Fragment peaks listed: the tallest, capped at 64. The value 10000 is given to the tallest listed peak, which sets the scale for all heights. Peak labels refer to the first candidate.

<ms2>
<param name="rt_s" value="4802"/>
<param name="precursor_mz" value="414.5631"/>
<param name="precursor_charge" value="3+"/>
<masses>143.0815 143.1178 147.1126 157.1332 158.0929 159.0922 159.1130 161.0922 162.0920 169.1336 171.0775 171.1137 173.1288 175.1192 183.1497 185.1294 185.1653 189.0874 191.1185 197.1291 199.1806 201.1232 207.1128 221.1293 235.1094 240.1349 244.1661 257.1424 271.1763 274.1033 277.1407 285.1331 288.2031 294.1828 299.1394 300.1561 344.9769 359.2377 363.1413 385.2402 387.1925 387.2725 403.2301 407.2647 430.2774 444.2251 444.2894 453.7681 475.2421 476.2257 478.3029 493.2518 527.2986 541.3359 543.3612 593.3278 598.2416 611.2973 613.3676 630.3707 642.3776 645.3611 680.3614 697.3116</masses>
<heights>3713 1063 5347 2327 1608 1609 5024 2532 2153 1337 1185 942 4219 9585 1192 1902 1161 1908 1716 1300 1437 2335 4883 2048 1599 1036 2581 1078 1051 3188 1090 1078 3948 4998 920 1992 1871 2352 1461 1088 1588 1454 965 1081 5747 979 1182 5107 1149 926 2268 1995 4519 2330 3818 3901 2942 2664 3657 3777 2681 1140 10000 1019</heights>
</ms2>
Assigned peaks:
mz,ion
175.1192,y1 +R
387.2725,y3 +LV
613.3676,y5 +PE
385.2402,y6++ +R
453.7681,y7++ +H
527.2986,y8++ +F
189.0874,b2 +ST
158.0929,y1-NH3
171.0775,b2-H2O
161.0922,a2
Candidate: STFHRPELVR
Confidence in the match: 0.99
Chemical formula: C55H88N18O15
Calculated mass: 1240.6677 Da
Matched intensity: 20%
Cleavages seen: 6 of 9
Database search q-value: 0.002
Order not fixed by the main ion series: S1-T2, P6-E7, L8-V9

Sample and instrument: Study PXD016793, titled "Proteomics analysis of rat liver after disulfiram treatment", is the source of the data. Taxonomy: Rattus norvegicus. Experimental condition: strain: Sprague-Dawley; material: liver; treatment: disulfiram; dose: 100 mg/kg body weight; medium: standard diet; time: 12 weeks. Proteins were cut into peptides with trypsin. Run on Q Exactive, fragmented with HCD.